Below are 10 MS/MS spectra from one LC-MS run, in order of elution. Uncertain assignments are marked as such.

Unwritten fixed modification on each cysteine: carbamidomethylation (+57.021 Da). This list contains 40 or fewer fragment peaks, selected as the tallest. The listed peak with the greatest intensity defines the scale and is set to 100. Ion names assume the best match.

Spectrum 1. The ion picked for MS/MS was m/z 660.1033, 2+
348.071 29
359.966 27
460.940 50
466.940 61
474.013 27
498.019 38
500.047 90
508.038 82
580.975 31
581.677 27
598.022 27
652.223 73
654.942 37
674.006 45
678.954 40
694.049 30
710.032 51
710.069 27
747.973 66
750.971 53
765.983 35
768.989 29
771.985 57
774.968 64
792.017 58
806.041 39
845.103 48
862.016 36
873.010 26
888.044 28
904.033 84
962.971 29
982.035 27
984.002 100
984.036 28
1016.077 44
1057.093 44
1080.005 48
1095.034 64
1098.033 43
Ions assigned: no ion series assigned
Call: unassigned

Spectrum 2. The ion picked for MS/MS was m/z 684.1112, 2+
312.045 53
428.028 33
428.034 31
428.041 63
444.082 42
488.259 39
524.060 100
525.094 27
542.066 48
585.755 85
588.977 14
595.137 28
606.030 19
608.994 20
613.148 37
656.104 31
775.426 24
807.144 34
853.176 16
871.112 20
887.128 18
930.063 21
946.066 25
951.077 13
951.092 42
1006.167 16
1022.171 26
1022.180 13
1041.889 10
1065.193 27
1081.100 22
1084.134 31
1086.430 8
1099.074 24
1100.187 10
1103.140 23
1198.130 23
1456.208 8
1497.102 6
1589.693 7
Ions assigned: no ion series assigned
Call: unassigned

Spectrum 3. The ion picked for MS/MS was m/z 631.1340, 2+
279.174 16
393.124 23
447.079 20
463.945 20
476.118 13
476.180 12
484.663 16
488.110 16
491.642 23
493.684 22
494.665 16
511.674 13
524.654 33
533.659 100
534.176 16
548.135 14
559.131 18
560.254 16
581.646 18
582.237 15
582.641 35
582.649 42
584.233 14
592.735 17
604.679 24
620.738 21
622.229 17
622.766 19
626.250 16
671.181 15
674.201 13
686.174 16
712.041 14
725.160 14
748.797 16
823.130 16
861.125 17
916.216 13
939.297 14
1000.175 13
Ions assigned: no ion series assigned
Call: unknown

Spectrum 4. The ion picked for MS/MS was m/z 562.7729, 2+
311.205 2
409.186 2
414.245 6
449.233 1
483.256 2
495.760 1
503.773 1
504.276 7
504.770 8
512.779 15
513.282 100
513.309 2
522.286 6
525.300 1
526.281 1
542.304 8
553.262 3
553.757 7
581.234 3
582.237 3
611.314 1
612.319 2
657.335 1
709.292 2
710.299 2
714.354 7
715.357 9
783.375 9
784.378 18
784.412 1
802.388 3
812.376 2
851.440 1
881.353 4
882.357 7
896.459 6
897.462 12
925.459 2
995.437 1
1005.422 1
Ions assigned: 812.376 y6; 925.459 y7; 581.234 b5; 709.292 b6; 414.245 y7-H3PO4++; 483.256 b5-H3PO4; 611.314 b6-H3PO4
Call: AQIT(+79.97)SQQLR (prob. 35%) or AQITS(+79.97)QQLR (prob. 25%) or anything else (prob. 40%)
Localization is not certain.

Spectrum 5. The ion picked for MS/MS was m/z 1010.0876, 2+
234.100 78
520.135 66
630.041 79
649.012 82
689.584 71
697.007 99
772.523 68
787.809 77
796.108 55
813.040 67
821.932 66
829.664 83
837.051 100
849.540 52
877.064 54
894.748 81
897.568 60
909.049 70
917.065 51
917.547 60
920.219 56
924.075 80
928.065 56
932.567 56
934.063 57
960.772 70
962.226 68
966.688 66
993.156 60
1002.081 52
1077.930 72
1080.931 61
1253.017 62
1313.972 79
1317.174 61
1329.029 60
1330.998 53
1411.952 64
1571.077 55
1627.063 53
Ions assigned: no ion series assigned
Call: unidentified

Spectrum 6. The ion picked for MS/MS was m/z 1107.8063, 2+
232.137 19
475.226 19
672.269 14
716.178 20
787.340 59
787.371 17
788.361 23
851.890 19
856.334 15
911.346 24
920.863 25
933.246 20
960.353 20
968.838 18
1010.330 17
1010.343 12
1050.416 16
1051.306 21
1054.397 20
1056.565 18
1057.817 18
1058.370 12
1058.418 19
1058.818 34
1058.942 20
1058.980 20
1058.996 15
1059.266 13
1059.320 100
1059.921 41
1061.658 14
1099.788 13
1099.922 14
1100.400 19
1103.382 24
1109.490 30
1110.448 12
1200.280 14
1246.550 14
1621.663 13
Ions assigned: no ion series assigned
Call: no reliable match

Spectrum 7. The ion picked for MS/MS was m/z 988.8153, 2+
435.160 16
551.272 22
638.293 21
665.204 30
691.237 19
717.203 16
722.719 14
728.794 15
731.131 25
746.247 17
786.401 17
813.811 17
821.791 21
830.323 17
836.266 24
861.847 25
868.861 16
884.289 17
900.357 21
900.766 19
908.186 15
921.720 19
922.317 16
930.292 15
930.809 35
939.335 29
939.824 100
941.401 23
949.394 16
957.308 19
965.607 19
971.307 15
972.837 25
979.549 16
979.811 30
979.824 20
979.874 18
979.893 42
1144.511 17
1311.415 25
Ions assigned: no ion series assigned
Call: unassigned

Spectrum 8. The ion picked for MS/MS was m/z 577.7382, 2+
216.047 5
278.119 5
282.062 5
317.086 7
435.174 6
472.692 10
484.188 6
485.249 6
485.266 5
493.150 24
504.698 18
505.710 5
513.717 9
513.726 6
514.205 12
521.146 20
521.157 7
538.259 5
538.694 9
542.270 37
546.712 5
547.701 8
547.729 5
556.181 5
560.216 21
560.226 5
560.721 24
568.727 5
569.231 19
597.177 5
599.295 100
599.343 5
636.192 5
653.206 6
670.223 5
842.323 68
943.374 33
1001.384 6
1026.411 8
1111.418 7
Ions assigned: no ion series assigned
Call: not identified

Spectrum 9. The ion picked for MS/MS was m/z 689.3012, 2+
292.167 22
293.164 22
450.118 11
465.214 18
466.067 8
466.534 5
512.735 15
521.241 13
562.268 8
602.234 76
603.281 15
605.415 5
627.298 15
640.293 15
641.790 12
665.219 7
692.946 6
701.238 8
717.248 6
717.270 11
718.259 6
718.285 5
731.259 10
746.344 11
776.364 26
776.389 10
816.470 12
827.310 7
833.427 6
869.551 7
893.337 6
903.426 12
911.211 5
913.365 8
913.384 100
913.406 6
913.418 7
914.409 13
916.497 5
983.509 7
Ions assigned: no ion series assigned
Call: no peptide assigned

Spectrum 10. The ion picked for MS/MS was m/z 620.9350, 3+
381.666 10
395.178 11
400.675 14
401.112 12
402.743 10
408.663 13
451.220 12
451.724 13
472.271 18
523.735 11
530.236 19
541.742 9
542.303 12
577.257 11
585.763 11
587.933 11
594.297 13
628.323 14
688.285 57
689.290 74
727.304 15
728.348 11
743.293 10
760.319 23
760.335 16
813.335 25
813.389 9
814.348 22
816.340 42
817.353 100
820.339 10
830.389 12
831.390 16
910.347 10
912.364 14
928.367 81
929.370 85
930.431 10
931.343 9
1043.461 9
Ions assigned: no ion series assigned
Call: none found

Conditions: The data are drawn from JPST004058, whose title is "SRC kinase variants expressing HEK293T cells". The sample comes from Homo sapiens. Sample conditions: strain: HEK293T; material: cell lysate; extract: TiO2 phosphopeptide enrichment. Protease: trypsin.